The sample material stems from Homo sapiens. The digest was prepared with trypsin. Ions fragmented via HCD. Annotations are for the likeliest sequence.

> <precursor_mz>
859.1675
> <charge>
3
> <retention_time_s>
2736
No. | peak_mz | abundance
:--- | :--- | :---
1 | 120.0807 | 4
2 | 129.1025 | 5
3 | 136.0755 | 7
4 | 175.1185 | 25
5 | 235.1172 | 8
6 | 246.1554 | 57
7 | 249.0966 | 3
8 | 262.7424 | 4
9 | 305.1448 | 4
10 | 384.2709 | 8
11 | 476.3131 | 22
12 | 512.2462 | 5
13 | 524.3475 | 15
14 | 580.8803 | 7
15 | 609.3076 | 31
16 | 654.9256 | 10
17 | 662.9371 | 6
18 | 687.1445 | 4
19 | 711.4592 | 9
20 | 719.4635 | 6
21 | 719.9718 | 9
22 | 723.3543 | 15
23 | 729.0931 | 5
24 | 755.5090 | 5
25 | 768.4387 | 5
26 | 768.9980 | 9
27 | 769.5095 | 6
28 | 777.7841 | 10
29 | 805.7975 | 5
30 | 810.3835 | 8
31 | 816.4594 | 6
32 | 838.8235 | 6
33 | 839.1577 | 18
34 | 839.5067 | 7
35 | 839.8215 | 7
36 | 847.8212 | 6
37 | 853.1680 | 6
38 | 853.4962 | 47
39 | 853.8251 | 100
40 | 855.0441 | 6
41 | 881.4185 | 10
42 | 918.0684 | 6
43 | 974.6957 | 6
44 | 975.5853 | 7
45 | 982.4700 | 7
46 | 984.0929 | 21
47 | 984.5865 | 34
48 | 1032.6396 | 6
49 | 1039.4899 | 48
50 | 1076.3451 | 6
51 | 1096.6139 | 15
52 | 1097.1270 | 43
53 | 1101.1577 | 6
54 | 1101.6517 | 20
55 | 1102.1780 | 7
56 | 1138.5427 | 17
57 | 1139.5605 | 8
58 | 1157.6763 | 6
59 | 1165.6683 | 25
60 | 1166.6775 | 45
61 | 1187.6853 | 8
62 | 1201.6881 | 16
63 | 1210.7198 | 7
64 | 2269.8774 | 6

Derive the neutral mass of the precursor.
Subtract 1.00728 from the m/z and multiply the result by 3: 2574.481 Da.

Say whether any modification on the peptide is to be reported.
No modification to report.

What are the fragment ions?
175.1185 (y1 +R), 246.1554 (y2 +A), 609.3076 (y5 +PHE), 723.3543 (y6 +N), 810.3835 (y7 +S), 881.4185 (y8 +A), 982.4700 (y9 +T), 1039.4899 (y10 +G), 1138.5427 (y11 +V), 1096.6139 (y20^2), 384.2709 (b3 +KVR), 476.3131 (b8^2), 662.9371 (b11^2 +LLF), 719.4635 (b12^2 +L), 768.9980 (b13^2 +V), 984.0929 (b18^2), 1032.6396 (b19^2 +P), 1101.1577 (b20^2 +H), 1165.6683 (b21^2 +E), 524.3475 (b9-NH3^2), 580.8803 (b10-NH3^2), 918.0684 (b17-H2O^2), 975.5853 (b18-NH3^2), 853.1680 (prec-H2O^3), 853.4962 (prec-NH3^3), 235.1172 (int. PH), 120.0807 (imm F), 719.9718 (b12^2 13C), 853.8251 (prec-NH3^3 13C), 984.5865 (b18^2 13C)

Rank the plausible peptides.
KVRGLQLRLLFLVGTASNPHEAR
Confidence: 0.99